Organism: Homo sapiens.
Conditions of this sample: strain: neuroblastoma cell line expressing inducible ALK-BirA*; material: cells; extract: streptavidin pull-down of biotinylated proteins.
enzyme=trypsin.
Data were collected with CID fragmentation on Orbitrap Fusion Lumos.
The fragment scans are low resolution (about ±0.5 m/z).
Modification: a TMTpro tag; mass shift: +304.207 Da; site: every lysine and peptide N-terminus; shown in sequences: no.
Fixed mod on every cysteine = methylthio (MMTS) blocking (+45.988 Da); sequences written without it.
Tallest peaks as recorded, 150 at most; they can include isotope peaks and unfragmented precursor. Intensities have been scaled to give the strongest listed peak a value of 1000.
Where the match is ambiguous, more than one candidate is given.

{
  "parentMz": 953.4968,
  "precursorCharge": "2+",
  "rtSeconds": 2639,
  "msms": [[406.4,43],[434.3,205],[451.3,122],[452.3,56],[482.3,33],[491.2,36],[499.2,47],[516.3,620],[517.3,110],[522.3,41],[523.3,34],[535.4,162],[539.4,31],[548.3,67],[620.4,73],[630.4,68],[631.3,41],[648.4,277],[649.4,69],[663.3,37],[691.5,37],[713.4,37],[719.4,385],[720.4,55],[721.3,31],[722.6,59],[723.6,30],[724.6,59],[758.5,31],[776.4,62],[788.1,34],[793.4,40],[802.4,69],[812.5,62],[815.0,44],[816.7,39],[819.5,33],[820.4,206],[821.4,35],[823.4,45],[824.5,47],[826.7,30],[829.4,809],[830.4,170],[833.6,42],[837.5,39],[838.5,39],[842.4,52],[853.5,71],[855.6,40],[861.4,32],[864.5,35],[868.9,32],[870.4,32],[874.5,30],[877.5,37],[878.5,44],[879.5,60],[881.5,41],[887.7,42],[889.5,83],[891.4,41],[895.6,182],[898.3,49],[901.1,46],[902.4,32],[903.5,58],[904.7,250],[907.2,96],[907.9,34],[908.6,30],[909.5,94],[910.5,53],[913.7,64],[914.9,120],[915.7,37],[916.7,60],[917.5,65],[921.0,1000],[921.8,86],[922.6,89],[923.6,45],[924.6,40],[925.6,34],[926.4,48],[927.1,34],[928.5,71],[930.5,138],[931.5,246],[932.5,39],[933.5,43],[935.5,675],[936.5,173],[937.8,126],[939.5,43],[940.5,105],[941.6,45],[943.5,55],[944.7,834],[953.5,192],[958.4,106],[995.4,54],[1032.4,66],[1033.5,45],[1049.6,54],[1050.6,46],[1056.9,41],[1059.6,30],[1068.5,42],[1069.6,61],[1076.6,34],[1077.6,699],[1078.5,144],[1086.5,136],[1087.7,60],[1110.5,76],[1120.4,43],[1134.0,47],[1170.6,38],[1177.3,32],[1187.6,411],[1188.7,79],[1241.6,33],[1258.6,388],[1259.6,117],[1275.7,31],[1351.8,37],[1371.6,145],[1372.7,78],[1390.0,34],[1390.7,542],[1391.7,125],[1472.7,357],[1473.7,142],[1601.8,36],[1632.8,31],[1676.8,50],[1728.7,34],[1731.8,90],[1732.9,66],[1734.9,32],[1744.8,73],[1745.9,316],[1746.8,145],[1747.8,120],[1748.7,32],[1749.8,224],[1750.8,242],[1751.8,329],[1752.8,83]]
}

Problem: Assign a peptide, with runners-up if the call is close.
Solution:
- ETLATQEPTDNQVR 99%

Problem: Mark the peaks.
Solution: [(434.3, "b1"), (499.2, "y4-17"), (516.3, "y4"), (535.4, "b2"), (620.4, "a3"), (630.4, "b3-18"), (648.4, "b3"), (649.4, "b3 M+1"), (691.5, "a4"), (719.4, "b4"), (720.4, "b4 M+1"), (802.4, "b5-18"), (820.4, "b5"), (821.4, "b5 M+1"), (829.4, "y7"), (830.4, "y7 M+1"), (930.5, "b6-18"), (931.5, "b6-17"), (932.5, "b6-17 M+1"), (940.5, "y8-18"), (941.6, "y8-18 M+1"), (944.7, "precursor-18(2+)"), (958.4, "y8"), (1059.6, "b7-18"), (1068.5, "y9-18"), (1077.6, "b7"), (1078.5, "b7 M+1"), (1086.5, "y9"), (1087.7, "y9 M+1"), (1187.6, "y10"), (1188.7, "y10 M+1"), (1258.6, "y11"), (1259.6, "y11 M+1"), (1275.7, "b9"), (1371.6, "y12"), (1390.7, "b10"), (1391.7, "b10 M+1"), (1472.7, "y13"), (1473.7, "y13 M+1"), (1632.8, "b12"), (1731.8, "b13"), (1732.9, "b13 M+1")]

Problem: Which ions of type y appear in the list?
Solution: y4, y7, y8, y9, y10, y11, y12 and y13.

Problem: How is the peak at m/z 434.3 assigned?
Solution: What appears at m/z 434.3 is b1, namely the first residue (E), charge 1+.

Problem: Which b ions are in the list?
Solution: b1, b2, b3, b4, b5, b7, b9, b10, b12 and b13.

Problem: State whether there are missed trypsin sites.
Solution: No, none.